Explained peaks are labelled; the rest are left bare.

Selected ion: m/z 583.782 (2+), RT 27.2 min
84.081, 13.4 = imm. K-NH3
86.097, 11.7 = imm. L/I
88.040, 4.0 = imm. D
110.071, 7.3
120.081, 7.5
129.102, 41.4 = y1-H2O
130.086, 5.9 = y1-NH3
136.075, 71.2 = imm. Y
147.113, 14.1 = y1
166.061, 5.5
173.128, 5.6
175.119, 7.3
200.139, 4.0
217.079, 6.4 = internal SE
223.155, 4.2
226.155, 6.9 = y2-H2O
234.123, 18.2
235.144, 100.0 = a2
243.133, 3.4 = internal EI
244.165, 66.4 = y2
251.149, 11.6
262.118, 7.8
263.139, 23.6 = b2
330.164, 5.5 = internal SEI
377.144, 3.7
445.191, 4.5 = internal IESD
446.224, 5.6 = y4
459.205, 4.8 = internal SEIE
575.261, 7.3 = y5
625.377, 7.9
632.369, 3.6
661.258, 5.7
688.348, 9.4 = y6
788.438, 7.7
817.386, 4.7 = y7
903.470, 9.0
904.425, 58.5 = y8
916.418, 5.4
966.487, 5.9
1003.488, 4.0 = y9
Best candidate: YVSEIESDPK (0.99)
Chemical formula: C51H79N11O20
Calculated mass: 1165.5503 Da
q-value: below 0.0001
Order not fixed by the main ion series: S7-D8

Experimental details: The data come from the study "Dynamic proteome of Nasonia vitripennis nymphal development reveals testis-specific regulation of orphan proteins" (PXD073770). The biological source of the sample is Nasonia vitripennis. Proteomic profiling of heads, legs and testes of Nasonia vitripennis males across four successive pupal stages (white, red-eyed white, bicolor, black nymph), with a focus on testis differentiation. Each tissue and stage was sampled as three independent pools of 64 wasps. The digestion used trypsin. Instrument = Q Exactive HF.